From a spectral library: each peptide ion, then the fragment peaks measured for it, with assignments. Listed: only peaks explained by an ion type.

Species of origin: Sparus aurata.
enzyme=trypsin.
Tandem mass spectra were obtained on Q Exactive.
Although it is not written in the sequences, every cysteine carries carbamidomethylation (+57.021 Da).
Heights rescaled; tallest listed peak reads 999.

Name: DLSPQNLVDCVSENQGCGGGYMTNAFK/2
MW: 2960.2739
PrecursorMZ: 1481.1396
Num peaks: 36
226.117 512 internal PQ
294.179 188 y2
340.159 713 internal PQN
365.216 251 y3
453.242 475 internal PQNL
479.257 343 y4
552.311 272 internal PQNLV
580.305 432 y5
638.274 258 b6-NH3
667.337 455 internal PQNLVD
711.346 333 y6
751.356 253 b7-NH3
768.383 289 b7
850.428 166 b8-NH3
867.447 190 b8
874.408 118 y7
931.428 168 y8
982.482 118 b9
988.448 258 y9
1045.468 456 y10
1142.506 119 b10
1205.495 156 y11
1262.520 660 y12
1323.560 199 y24²⁺
1373.552 186 y13-NH3
1390.577 135 y13
1504.621 409 y14
1633.662 186 y15
1634.656 319 y15 13C
1703.680 211 y16-NH3
1720.691 999 y16
1819.768 216 y17
1979.786 240 y18
2094.817 675 y19
2193.882 277 y20
2306.949 193 y21
Confidence in the match: 99%

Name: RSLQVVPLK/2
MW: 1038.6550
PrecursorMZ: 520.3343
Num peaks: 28
72.081 999 immonium V
84.044 198 immonium Q-NH3
84.081 607 immonium K-NH3
86.096 903 immonium L/I
101.071 221 immonium Q
101.107 61 immonium K
129.101 807 y1-H2O
130.085 446 y1-NH3
147.112 928 y1
173.127 63 internal SL-CO
183.111 66 internal SL-H2O
183.148 446 internal PL-CO
200.138 198 internal QV-CO
201.122 93 internal SL
211.142 380 internal PL
228.133 62 internal QV
243.143 95 b4²⁺
260.195 239 y2
292.677 91 b5²⁺
342.211 150 b6²⁺
357.247 792 y3
485.279 193 b4
556.352 125 a5
584.347 536 b5
655.419 504 a6
683.414 938 b6
865.554 149 a8
893.548 131 b8
Confidence in the match: 98%

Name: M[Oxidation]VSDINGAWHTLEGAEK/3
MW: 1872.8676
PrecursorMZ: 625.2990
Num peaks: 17
129.102 999 y1-H2O
130.086 391 y1-NH3
147.112 597 y1
159.091 207 immonium W
183.112 168 b2-CH4SO
219.115 914 a2
247.110 206 b2
258.144 193 y2-H2O
404.212 244 y4
533.255 146 y5
599.794 124 y11²⁺
656.816 124 y12²⁺
657.317 147 y12²⁺ 13C
747.385 367 y7
814.385 240 y15²⁺
884.443 343 y8
1070.523 177 y9
Confidence in the match: 99%